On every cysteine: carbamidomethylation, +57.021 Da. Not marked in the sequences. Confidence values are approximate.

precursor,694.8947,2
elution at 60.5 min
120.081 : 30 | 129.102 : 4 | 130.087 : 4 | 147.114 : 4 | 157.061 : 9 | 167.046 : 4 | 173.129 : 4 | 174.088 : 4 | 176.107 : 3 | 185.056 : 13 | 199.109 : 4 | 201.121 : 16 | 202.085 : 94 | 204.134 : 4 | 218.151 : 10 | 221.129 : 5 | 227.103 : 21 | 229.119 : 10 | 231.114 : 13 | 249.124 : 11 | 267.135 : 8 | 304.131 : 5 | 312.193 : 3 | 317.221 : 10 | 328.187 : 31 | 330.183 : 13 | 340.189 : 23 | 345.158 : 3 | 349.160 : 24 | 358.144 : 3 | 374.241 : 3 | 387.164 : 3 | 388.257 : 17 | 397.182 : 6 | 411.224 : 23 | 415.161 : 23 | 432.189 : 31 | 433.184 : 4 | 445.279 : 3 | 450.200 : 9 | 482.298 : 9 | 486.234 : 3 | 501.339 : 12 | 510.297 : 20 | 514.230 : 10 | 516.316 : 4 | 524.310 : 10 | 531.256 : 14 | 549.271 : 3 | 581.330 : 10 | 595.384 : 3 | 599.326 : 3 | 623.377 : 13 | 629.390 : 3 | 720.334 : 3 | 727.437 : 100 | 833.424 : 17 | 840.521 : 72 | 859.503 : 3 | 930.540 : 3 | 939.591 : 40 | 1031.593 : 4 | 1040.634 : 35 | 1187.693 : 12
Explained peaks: 147.114 y1 | 218.151 y2 | 317.221 y3 | 388.257 y4 | 501.339 y5 | 727.437 y7 | 840.521 y8 | 939.591 y9 | 1040.634 y10 | 1187.693 y11 | 202.085 b2 | 450.200 b4 | 549.271 b5 | 129.102 y1-H2O | 130.087 y1-NH3 | 201.121 y2-NH3 | 185.056 b2-NH3 | 432.189 b4-H2O | 531.256 b5-H2O | 174.088 a2 | 199.109 internal PE-CO | 221.129 internal FT-CO | 227.103 internal PE | 231.114 internal FT-H2O | 249.124 internal FT | 340.189 internal LPE | 411.224 internal PEIA | 510.297 internal PEIAV | 581.330 internal PEIAVA | 120.081 F immonium
Candidate: SNFTVLPEIAVAK (99%)
PTMs: none; Molecular formula: C64H105N15O19; Monoisotopic mass: 1387.7711 Da; Precursor error: +2.7 ppm; Explained intensity: 72%; Bonds covered: 10 of 12; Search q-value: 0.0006; Source protein: S-(hydroxymethyl)glutathione dehydrogenase (BruAb1_0127, Q57FP2); Protein positions: 142-154; Protein's organism: Brucella abortus; Measured neutral mass: 1387.775 Da; Peptide ends: one end was not made by the enzyme

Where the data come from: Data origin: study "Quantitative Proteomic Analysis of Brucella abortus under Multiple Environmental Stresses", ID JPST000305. The sample was obtained from Brucella abortus. Cells were washed, sonicated in lysis buffer, then proteins were reduced, alkylated and trypsin-digested in solution. Nano-LC C18, 195 min gradient, Q Exactive HF, data-dependent top-15 HCD, label-free quantification with Proteome Discoverer/SEQUEST. Experimental condition: strain: 104-M; material: cells. The digesting enzyme was trypsin.